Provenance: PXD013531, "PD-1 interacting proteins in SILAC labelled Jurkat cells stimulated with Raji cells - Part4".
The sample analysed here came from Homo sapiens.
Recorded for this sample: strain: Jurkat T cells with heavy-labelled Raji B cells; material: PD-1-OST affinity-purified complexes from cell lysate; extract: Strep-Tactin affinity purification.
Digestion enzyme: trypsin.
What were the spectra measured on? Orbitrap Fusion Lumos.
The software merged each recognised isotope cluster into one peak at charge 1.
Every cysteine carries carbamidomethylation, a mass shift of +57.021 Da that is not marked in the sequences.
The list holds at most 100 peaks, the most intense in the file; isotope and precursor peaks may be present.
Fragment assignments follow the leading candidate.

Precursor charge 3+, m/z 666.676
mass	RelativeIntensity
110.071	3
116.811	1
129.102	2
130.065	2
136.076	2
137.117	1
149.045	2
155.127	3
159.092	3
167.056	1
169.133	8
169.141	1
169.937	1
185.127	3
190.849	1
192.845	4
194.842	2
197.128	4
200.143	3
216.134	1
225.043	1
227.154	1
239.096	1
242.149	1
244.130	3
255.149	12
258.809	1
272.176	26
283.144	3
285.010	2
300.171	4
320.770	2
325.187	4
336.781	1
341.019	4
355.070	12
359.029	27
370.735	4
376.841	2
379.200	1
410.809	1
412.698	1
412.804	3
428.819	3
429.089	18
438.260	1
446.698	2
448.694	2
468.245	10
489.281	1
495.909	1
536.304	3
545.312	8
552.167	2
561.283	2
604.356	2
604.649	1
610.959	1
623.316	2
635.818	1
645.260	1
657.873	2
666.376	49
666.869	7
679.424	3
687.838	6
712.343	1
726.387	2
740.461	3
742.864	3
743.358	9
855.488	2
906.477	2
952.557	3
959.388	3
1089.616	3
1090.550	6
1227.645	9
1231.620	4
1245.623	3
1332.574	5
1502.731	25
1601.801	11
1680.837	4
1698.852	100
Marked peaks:
y1 185.127
y4 468.245
y5 604.356
y6 740.461
y6++ 370.735
y7 855.488
y11 1245.623
y11++ 623.316
y12++ 687.838
y13 1502.731
y14 1601.801
y15 1698.852
y16++ 906.477
y16+++ 604.649
b2 300.171
y13-H2O++ 742.864
y13-NH3++ 743.358
y15-H2O 1680.837
a2 272.176
internal PV-CO 169.133
internal PV 197.128
internal PVQ 325.187
imm W 159.092
Best match: WLPVQESSTDDK[+8.0142]K[+8.0142]PGER[+10.0083] (99%)
PTMs: a heavy SILAC label on K12, a heavy SILAC label on K13 and a heavy SILAC label on R17; Formula: C67[13C]18H134N16[15N]8O30; Theoretical neutral mass: 1997.0064 Da; Explained intensity: 48%; Bond coverage: 11 of 16; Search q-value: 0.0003; Protein: Signal peptidase complex subunit 1 (SPCS1, Q9Y6A9); Residues: 144-160; Species: Homo sapiens; Neutral mass: 1997.006 Da; Order not fixed by the main ion series: S7-D10, P14-E16